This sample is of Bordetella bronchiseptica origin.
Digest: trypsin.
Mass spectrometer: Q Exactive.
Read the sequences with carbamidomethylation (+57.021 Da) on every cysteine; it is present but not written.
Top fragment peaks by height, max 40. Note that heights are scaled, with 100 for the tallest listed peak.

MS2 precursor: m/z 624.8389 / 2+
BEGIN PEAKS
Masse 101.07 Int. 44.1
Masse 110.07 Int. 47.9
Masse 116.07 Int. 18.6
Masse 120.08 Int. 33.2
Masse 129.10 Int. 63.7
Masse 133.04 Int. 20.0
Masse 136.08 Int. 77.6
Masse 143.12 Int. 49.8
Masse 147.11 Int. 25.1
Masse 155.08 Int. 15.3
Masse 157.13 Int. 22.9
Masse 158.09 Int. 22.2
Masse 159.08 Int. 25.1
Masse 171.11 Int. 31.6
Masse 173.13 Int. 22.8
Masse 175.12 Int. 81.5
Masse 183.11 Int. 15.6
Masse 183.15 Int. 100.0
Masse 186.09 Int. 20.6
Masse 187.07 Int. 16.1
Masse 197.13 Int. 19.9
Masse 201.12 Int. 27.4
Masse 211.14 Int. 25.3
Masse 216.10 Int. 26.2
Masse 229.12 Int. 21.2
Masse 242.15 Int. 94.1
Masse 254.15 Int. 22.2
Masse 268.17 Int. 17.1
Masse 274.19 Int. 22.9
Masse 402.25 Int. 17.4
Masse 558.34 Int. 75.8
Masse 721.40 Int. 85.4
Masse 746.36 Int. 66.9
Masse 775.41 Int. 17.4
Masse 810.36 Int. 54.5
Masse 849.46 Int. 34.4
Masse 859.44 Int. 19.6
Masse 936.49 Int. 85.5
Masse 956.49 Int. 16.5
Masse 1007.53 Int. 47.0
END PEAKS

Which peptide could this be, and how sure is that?
AGLASQYGVQVR, probability 0.99

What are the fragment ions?
y1 at 175.12 | y2 at 274.19 | y3 at 402.25 | y5 at 558.34 | y6 at 721.40 | y7 at 849.46 | y8 at 936.49 | y9 at 1007.53 | b3 at 242.15 | y1-NH3 at 158.09 | a2 at 101.07 | int GL-CO at 143.12 | int AS at 159.08 | int GL at 171.11 | int SQ at 216.10 | imm Y at 136.08

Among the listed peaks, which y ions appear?
y1, y2, y3, y5, y6, y7, y8 and y9.

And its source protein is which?
3-hydroxybutyrate dehydrogenase (L490_3675, A0ABR4RLA8), residues 47 to 58.